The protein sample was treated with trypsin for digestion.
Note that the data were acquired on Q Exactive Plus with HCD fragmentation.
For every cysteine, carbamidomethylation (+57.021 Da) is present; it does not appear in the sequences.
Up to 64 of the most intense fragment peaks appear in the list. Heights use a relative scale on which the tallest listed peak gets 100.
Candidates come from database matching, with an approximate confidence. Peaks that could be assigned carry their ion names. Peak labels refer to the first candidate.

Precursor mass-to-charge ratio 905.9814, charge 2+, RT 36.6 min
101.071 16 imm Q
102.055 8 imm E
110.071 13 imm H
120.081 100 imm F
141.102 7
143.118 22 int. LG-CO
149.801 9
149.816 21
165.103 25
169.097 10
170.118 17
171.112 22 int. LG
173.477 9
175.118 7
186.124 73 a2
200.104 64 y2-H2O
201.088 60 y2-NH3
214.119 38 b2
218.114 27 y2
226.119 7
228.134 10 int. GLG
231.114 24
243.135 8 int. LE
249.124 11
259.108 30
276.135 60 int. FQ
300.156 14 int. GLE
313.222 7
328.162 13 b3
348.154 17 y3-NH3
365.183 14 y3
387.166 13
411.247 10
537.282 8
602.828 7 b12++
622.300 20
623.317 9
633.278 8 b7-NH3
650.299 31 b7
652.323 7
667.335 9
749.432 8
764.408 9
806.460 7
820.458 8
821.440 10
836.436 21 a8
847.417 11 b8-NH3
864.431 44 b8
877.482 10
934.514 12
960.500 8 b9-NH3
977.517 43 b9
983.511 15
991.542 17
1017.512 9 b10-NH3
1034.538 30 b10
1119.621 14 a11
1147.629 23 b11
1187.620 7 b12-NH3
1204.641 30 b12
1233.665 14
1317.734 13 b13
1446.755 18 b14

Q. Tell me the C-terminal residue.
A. Alanine [A].

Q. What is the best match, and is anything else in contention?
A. NVNAGGHK[+86.0368]LGLGLEFQA (strong)